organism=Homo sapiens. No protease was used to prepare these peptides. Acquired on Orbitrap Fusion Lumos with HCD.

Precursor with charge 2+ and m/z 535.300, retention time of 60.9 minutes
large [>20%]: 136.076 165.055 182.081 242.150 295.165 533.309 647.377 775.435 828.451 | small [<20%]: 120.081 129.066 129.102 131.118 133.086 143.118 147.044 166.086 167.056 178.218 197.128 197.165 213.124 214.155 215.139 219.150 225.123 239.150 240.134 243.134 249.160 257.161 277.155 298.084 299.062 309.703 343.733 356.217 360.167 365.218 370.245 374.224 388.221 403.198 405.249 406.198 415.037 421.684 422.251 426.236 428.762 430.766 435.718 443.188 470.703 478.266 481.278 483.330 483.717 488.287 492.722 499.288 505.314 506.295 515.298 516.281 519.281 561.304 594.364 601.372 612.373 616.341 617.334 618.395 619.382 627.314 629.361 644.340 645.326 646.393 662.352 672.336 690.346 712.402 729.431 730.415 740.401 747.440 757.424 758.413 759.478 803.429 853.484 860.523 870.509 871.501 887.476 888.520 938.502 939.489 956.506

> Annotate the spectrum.
y1 at 182.081, y2 at 295.165, y6 at 828.451, y7 at 956.506, b2 at 242.150, b3 at 370.245, b4 at 533.309, b5 at 646.393, b6 at 775.435, b6(2+) at 388.221, b7 at 888.520, y2-H2O at 277.155, y3-H2O at 406.198, y4-H2O at 519.281, y7-H2O at 938.502, y7-NH3 at 939.489, b2-NH3 at 225.123, b4-H2O at 515.298, b4-NH3 at 516.281, b5-NH3 at 629.361, b6-H2O at 757.424, b6-NH3 at 758.413, b7-H2O at 870.509, a2 at 214.155, a4 at 505.314, a5 at 618.395, a6 at 747.440, a7 at 860.523, internal IE-CO at 215.139, internal IE at 243.134, internal QK at 257.161, internal IEI at 356.217, internal KYI at 405.249, immonium Y at 136.076

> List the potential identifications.
  LQKYIEIY, probable